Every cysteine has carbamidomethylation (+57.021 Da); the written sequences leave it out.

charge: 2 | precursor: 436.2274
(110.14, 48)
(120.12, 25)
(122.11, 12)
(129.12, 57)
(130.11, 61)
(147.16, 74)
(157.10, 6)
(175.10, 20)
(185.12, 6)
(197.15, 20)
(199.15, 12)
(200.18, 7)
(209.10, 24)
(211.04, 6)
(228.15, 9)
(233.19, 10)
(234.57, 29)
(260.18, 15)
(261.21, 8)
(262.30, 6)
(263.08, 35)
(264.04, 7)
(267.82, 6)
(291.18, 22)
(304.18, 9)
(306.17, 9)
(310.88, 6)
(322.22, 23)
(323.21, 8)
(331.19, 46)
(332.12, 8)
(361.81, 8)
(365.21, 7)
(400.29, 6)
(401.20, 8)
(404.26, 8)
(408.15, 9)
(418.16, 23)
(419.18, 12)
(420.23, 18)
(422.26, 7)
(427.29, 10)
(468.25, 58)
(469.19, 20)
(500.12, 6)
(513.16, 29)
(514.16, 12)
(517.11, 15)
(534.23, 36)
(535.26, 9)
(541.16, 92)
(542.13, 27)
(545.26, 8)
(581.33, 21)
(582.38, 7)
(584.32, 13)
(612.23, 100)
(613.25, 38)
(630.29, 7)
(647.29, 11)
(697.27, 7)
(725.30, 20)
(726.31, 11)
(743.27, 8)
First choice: QMSGAHIK [favoured]
Neutral mass: 870.440 Da
Ion assignments: immonium H (110.14) | y1-H2O (129.12) | y1 (147.16) | y4++ (234.57) | y2 (260.18) | y5++ (263.08) | b4 (404.26) | prec-H2O++ (427.29) | y4 (468.25) | y4 isotope (469.19) | y6 or b6 (612.23) | a7 (697.27) | b7 (725.30) | y7 (743.27)

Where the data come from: The sample originates from Mus musculus. The study asks how the piRNA-guided protein MIWI2 directs de novo DNA methylation of young transposable elements in male foetal germ cells. Anti-HA affinity purifications from foetal testes of mice carrying HA-tagged SPOCD1 were compared with the same purification from wild-type testes to find SPOCD1-associated proteins, with lysates treated with benzonase. The sample was digested using trypsin. Instrument used: Orbitrap Fusion Lumos. Fragmentation used: HCD. Fragment masses are of low resolution, good to about 0.5 m/z.